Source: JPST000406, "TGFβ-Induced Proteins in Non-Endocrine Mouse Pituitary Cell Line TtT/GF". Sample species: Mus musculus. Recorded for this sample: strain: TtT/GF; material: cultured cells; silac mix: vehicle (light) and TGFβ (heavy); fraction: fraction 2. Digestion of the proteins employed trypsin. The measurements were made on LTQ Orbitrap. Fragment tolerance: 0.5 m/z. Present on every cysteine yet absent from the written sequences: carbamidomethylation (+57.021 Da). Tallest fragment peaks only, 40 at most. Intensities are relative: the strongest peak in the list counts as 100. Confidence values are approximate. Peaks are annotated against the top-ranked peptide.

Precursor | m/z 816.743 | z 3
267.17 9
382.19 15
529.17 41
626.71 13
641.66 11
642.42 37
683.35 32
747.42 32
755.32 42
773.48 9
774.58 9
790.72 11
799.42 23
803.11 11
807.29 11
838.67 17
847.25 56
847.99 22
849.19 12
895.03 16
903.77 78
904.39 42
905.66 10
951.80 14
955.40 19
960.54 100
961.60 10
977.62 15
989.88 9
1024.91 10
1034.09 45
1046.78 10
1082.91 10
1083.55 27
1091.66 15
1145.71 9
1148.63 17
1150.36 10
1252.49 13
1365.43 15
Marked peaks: 267.17 -> y_2 +NK[Label:13C(6)]; 382.19 -> y_3 +D; 529.17 -> y_4 +F; 642.42 -> y_5 +I; 755.32 -> y_6 +L; 955.40 -> y_8 +EA; 1083.55 -> y_9 +Q; 989.88 -> y_16^2; 1046.78 -> y_17^2 +L; 1252.49 -> b_10; 626.71 -> b_10^2; 1365.43 -> b_11 +I; 683.35 -> b_11^2; 747.42 -> b_12^2 +Q; 847.25 -> b_14^2 +EA; 903.77 -> b_15^2 +L; 960.54 -> b_16^2 +I; 1034.09 -> b_17^2 +F; 1091.66 -> b_18^2 +D; 1148.63 -> b_19^2 +N; 895.03 -> b_15-H2O^2; 1024.91 -> b_17-H2O^2; 1082.91 -> b_18-NH3^2 or b_18-H2O^2
Shortlist:
1. IDQLECDHQLIQEALIFDNK[Label:13C(6)] - 99%
Calculated monoisotopic mass: 2447.2098 Da | Intensity explained: 73% | Bond coverage: 11 of 19 | Protein: Alpha-actinin-1 (Actn1, Q7TPR4) | Residues: 685-704 | Protein's organism: Mus musculus | Precursor neutral mass: 2447.207 Da